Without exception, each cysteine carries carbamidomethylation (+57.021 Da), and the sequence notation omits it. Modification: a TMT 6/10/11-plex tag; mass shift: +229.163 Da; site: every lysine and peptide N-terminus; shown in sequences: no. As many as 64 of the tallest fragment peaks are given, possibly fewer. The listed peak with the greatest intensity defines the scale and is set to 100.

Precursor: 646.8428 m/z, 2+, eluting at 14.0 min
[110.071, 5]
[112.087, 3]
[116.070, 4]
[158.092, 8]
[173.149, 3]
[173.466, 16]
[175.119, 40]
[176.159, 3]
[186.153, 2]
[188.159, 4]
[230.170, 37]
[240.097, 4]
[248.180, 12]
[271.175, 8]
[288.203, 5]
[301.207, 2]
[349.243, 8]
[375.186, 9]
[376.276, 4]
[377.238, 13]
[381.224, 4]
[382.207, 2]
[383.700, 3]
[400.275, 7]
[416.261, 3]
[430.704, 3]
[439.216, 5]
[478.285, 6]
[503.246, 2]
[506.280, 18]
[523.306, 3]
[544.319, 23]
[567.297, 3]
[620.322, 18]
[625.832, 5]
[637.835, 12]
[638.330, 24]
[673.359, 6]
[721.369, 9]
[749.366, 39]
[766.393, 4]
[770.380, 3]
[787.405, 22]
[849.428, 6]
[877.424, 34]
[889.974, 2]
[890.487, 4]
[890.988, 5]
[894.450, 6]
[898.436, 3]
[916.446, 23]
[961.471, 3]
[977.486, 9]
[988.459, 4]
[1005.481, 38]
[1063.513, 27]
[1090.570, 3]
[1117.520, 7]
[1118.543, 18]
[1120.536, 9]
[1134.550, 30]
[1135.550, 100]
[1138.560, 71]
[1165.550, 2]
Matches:
1) FENEQQIR	99%
PTMs: only the fixed ones
Molecular formula: C53[13C]4H90N15[15N]O18
Intensity explained: 52%
Bonds covered: 7 of 7
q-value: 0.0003
Protein: isopentenyl-diphosphate Delta-isomerase (CTHT_0033420, G0S5S2)
Fragment annotation:
175.119  y1
288.203  y2
416.261  y3
544.319  y4
673.359  y5
787.405  y6
916.446  y7
377.238  b1
506.280  b2
620.322  b3
749.366  b4
877.424  b5
1005.481  b6
158.092  y1-NH3
271.175  y2-NH3
770.380  y6-NH3
898.436  y7-H2O
988.459  b6-NH3
349.243  a1
478.285  a2
721.369  a4
849.428  a5
977.486  a6
637.835  parent-H2O++
638.330  parent-NH3++
112.087  immonium R-NH3
230.170  whole tag

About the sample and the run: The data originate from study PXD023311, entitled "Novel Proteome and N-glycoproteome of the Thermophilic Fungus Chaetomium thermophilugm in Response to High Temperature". The analysed material came from Thermochaetoides thermophila. Experimental condition: strain: CGMCC 3.17990; material: mycelium; medium: CCM medium; time: 3 days growth; temperature: 30, 50 and 55 °C mixed in one TMT set; fraction: 6. Enzymatic digestion was performed using trypsin. Which instrument and fragmentation? Q Exactive Plus and HCD.